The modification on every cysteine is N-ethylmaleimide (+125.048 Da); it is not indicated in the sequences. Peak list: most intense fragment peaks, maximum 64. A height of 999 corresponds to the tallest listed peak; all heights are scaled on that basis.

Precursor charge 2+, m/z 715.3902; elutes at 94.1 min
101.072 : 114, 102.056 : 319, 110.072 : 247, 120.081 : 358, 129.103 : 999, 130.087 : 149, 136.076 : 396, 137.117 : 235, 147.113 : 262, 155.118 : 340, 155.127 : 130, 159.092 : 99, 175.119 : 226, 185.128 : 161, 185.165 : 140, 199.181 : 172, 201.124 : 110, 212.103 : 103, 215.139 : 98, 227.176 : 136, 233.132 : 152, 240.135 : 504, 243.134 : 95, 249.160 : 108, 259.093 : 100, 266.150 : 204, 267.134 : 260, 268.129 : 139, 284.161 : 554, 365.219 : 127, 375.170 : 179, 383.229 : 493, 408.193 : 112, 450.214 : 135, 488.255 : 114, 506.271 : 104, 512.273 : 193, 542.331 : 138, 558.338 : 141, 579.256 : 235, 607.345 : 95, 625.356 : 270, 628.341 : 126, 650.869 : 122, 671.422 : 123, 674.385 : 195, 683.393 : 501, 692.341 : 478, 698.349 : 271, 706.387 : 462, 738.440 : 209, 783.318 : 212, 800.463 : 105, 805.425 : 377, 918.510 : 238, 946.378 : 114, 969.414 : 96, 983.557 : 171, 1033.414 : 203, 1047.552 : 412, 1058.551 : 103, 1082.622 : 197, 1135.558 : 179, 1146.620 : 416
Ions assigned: 175.119 [y1] | 450.214 [y3] | 579.256 [y4] | 692.341 [y5] | 805.425 [y6] | 918.510 [y7] | 1047.552 [y8] | 1146.620 [y9] | 284.161 [b2] | 383.229 [b3] | 512.273 [b4] | 625.356 [b5] | 738.440 [b6] | 628.341 [y5-CH4SO] | 983.557 [y8-CH4SO] | 1082.622 [y9-CH4SO] | 266.150 [b2-H2O] | 267.134 [b2-NH3] | 365.219 [b3-H2O] | 607.345 [b5-H2O] | 683.393 [p-CH4SO(2+)] | 706.387 [p-H2O(2+)] | 101.072 [Imm-Q] | 102.056 [Imm-E]
Hits:
#1 (+26)-EKVELILEQM(ox)R (confidence 85%)
Theoretical neutral mass: 1428.7647 Da
Backbone bonds with an ion: 8 of 10
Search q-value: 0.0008
Order not shown by the fragments: E1-K2, Q9-M10

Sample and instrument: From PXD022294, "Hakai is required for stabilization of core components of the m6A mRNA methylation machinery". Taxonomy: Drosophila melanogaster. Experimental condition: strain: S2R+; material: cells; silac mix: Hakai knockdown (heavy) vs lacZ control knockdown (light), forward. Proteins were digested with trypsin. Mass spectrometer: Q Exactive Plus. Fragmentation method: HCD.